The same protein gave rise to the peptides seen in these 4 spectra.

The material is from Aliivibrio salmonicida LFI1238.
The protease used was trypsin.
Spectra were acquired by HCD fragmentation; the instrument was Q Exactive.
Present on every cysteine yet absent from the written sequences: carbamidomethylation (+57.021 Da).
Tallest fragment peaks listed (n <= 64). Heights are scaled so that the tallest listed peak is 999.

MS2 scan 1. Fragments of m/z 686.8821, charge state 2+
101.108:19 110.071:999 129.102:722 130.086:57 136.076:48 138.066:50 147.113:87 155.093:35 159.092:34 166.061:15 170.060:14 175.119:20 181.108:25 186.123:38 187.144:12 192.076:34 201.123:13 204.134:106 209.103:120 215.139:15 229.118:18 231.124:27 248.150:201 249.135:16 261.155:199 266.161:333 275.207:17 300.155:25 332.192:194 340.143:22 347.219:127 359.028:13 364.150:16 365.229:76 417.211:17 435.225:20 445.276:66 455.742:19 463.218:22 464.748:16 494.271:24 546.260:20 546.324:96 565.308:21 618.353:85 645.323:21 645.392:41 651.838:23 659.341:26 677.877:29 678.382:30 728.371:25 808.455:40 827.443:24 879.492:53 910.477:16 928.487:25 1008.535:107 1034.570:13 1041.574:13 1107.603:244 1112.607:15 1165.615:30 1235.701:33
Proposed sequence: HKVEAYVTIAGGK (99%)
Identified fragments:
  101.108 immonium K
  110.071 immonium H
  129.102 y1-H2O
  130.086 y1-NH3
  136.076 immonium Y
  147.113 y1
  186.123 y2-H2O
  187.144 int. TI-CO
  201.123 int. VT
  204.134 y2
  215.139 int. TI
  229.118 int. VE
  248.150 b2-H2O
  249.135 b2-NH3
  261.155 y3
  266.161 b2
  300.155 int. VEA
  332.192 y4
  347.219 b3-H2O
  364.150 int. EAY
  365.229 b3
  435.225 int. AYVT
  445.276 y5
  455.742 b8-H2O^2
  463.218 int. VEAY
  464.748 b8^2
  494.271 b4
  546.324 y6
  565.308 b5
  618.353 y12^2
  645.392 y7
  677.877 parent-H2O^2
  678.382 parent-H2O^2 M+1
  728.371 b6
  808.455 y8
  827.443 b7
  879.492 y9
  910.477 b8-H2O
  928.487 b8
  1008.535 y10
  1041.574 b9
  1107.603 y11
  1112.607 b10
  1235.701 y12

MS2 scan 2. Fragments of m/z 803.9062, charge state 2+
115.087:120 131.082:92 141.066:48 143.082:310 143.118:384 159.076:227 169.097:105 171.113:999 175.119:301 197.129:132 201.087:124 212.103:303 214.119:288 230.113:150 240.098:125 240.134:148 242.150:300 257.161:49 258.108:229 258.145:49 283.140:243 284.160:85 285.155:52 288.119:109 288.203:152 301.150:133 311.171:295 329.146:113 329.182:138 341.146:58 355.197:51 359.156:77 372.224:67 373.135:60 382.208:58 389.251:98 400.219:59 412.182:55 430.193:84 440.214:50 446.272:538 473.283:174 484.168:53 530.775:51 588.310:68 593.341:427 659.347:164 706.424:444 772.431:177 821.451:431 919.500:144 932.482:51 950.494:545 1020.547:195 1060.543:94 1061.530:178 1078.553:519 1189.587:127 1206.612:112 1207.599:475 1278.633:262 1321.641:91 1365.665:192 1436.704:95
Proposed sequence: VAASAEQEDLFGTIR (99%)
Identified fragments:
  115.087 int. AA-CO
  131.082 int. AS-CO
  141.066 int. AS-H2O
  143.082 int. AA
  143.118 a2
  159.076 int. AS
  171.113 b2
  175.119 y1
  201.087 int. AE
  212.103 int. AAS-H2O
  230.113 int. AAS
  240.098 int. EQ-H2O
  242.150 b3
  258.108 int. EQ
  288.119 int. SAE
  288.203 y2
  301.150 int. AASA
  311.171 b4-H2O
  329.146 int. AEQ
  329.182 b4
  359.156 int. ASAE
  372.224 y3-NH3
  373.135 int. QED
  382.208 b5-H2O
  389.251 y3
  400.219 b5
  446.272 y4
  530.775 y9-H2O^2
  593.341 y5
  706.424 y6
  821.451 y7
  932.482 y8-H2O
  950.494 y8
  1060.543 y9-H2O
  1061.530 y9-NH3
  1078.553 y9
  1189.587 y10-H2O
  1207.599 y10
  1278.633 y11
  1365.665 y12
  1436.704 y13

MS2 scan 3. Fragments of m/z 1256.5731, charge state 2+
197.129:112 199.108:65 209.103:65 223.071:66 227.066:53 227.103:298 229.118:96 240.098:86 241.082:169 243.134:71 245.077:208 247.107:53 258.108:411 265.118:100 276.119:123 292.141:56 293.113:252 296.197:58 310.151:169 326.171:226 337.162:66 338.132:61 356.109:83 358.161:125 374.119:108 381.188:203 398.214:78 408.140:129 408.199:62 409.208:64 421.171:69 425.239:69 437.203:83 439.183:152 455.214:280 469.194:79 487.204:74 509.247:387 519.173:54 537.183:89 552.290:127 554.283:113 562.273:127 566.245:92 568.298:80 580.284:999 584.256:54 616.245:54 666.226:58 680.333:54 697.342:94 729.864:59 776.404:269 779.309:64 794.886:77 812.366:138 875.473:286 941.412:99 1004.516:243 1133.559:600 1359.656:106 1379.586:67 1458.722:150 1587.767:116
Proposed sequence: ATHAQAPVVEEPEVELEDEYEQ (99%)
Identified fragments:
  197.129 int. PV
  199.108 int. EP-CO
  209.103 int. HA
  227.066 int. ED-H2O
  227.103 int. EP
  229.118 int. VE
  243.134 int. EL
  245.077 int. ED
  258.108 y2-H2O
  265.118 int. EY-CO
  276.119 y2
  292.141 b3-H2O
  293.113 int. EY
  296.197 int. PVV
  310.151 b3
  326.171 int. PEV
  337.162 int. HAQ
  356.109 int. EDE-H2O
  358.161 int. VEE
  374.119 int. EDE
  381.188 b4
  408.140 int. DEY
  408.199 int. HAQA
  421.171 y3-H2O
  425.239 int. PVVE
  439.183 y3
  455.214 int. VEEP
  487.204 int. ELED
  509.247 b5
  537.183 int. EDEY
  552.290 a6
  554.283 int. PVVEE
  562.273 b6-H2O
  568.298 int. PEVEL
  580.284 b6
  666.226 y5-NH3
  680.333 b13^2
  697.342 int. PEVELE
  729.864 b14^2
  776.404 b8
  875.473 b9
  1004.516 b10
  1133.559 b11
  1359.656 b13
  1379.586 y11
  1458.722 b14
  1587.767 b15

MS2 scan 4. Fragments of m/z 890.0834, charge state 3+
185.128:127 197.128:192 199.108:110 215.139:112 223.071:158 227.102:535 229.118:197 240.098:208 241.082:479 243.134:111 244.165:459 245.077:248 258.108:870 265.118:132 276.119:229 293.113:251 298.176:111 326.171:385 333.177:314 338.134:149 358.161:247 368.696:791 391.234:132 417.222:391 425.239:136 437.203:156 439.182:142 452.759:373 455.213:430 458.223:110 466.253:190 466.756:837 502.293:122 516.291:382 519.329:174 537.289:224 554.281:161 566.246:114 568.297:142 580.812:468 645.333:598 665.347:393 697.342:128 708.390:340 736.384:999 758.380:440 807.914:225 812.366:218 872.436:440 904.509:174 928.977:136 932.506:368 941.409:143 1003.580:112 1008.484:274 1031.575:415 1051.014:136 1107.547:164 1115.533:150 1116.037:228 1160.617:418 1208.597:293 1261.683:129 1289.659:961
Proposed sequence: RATHAQAPVVEEPEVELEDEYEQ (99%)
Identified fragments:
  197.128 int. PV
  199.108 int. EP-CO
  215.139 int. EL-CO
  227.102 int. EP
  229.118 int. VE
  243.134 int. EL
  245.077 int. ED
  258.108 y2-H2O
  265.118 int. EY-CO
  276.119 y2
  293.113 int. EY
  326.171 int. PEV
  333.177 b6^2
  358.161 int. VEE
  368.696 b7^2
  417.222 b8^2
  425.239 int. PVVE
  439.182 y3
  455.213 int. VEEP
  466.253 b4
  466.756 b9^2
  516.291 b10^2
  537.289 b5
  554.281 int. PVVEE
  568.297 int. PEVEL
  580.812 b11^2
  645.333 b12^2
  665.347 b6
  697.342 int. PEVELE
  708.390 a7
  736.384 b7
  758.380 b14^2
  807.914 b15^2
  872.436 b16^2
  904.509 a9
  928.977 b17^2
  932.506 b9
  1003.580 a10
  1031.575 b10
  1051.014 b19^2
  1115.533 b20^2
  1116.037 b20^2 M+1
  1160.617 b11
  1289.659 b12

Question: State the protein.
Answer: Ribosome-associated inhibitor A (raiA, B6EGD2).

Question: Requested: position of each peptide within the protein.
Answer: HKVEAYVTIAGGK (50-62), VAASAEQEDLFGTIR (63-77), RATHAQAPVVEEPEVELEDEYEQ (98-120), ATHAQAPVVEEPEVELEDEYEQ (99-120).

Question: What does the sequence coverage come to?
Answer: 51 of 120 residues (42%).